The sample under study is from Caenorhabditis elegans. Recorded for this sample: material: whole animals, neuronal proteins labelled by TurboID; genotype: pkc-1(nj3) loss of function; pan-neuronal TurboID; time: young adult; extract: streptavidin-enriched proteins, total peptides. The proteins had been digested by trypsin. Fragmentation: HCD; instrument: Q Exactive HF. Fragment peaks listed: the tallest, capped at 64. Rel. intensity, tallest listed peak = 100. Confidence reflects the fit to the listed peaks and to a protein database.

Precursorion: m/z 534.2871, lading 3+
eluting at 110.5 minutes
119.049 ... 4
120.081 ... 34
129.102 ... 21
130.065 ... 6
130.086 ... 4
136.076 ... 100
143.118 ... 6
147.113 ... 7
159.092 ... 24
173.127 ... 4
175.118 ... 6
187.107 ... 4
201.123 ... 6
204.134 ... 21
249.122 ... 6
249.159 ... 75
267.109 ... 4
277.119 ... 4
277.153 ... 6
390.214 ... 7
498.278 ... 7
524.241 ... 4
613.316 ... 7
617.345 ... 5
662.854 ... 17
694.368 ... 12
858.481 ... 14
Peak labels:
m/z 129.102: y1-H2O
m/z 130.086: y1-NH3
m/z 136.076: imm. Y
m/z 147.113: y1
m/z 159.092: imm. W
m/z 173.127: internal VT-CO
m/z 187.107: y2-NH3
m/z 201.123: internal VT
m/z 204.134: y2
m/z 249.159: a2
m/z 267.109: internal EH
m/z 277.153: b2
m/z 390.214: y3
m/z 498.278: y9++
m/z 613.316: y11++
m/z 617.345: y5
m/z 662.854: y12++
m/z 858.481: y8
Possible sequences:
- YIVTEHGIANLWGK (99%)
Chemical formula: C75H113N19O20
Calculated monoisotopic mass: 1599.8409 Da
Precursor mass error: -0.9 ppm
Explained intensity: 80%
Bonds covered: 8 of 13
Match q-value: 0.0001